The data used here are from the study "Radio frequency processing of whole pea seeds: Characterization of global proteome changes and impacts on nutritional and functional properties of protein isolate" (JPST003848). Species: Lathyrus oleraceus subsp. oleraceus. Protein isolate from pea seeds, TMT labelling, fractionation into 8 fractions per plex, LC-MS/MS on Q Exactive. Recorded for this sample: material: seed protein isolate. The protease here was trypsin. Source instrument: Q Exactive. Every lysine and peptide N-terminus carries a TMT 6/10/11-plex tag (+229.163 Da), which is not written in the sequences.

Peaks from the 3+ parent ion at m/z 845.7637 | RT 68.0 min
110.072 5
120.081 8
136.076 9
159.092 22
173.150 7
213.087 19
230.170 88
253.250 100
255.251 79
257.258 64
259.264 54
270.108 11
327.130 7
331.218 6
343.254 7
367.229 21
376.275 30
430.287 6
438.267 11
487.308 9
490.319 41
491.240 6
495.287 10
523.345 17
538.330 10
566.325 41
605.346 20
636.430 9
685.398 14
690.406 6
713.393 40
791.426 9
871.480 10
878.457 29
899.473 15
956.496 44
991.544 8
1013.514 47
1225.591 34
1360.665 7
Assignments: 376.275 = y1 +K, 490.319 = y2 +N, 605.346 = y3 +D, 791.426 = y4 +W, 878.457 = y5 +S, 991.544 = y6 +L, 367.229 = b1 +H, 438.267 = b2 +A, 495.287 = b3 +G, 566.325 = b4 +A, 713.393 = b5 +F, 899.473 = b6 +W, 956.496 = b7 +G, 1013.514 = b8 +G, 1225.591 = b10 +PD, 538.330 = a4, 685.398 = a5, 871.480 = a6, 213.087 = int PD, 270.108 = int GPD, 327.130 = int GGPD, 110.072 = imm(H), 120.081 = imm(F), 136.076 = imm(Y), 159.092 = imm(W), 230.170 = cleaved tag
Call: HAGAFWGGPDYGVLSWDNK
Assignment confidence: very high
Modifications: only the fixed ones
Backbone bonds with an ion: 15 of 18
Protein: Endoglucanase (KIW84_014684, A0A9D5GZR1)
Position in protein: 361-379
Measured neutral mass: 2534.269 Da
Order taken from the database: P9-D10, Y11-V13